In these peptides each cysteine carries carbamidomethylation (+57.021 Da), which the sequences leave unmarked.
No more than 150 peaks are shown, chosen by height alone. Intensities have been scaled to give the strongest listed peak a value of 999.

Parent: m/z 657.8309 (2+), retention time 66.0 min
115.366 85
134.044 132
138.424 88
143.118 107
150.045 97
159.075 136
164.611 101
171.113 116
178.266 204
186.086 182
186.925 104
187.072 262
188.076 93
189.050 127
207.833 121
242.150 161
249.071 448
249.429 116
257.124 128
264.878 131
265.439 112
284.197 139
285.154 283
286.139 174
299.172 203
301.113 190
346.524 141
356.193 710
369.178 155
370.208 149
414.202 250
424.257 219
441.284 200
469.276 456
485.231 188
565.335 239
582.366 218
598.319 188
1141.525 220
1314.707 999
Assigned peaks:
ion	m/z
y1 +D	134.044
y2 +D	249.071
b2 +VA	171.113
b3 +N	285.154
b4 +A	356.193
b5 +I	469.276
b6 +I	582.366
b6-NH3	565.335
a2	143.118
a5	441.284
internal ANA	257.124
internal GDI	286.139
internal NAI	299.172
internal QGD	301.113
internal ANAI	370.208
Interpretation: VANAIIQGDIADD
Match confidence: 99%
Not ruled out: n/a
Modified residues: none
Formula: C55H91N15O22
Monoisotopic mass: 1313.6463 Da
Precursor error: +0.7 ppm
Matched intensity: 45%
Backbone bonds with an ion: 7 of 12
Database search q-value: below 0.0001
Organism: Staphylococcus aureus

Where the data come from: This one is from Staphylococcus aureus. Proteins were cut into peptides with trypsin. Analysis was carried out on Orbitrap Fusion Lumos.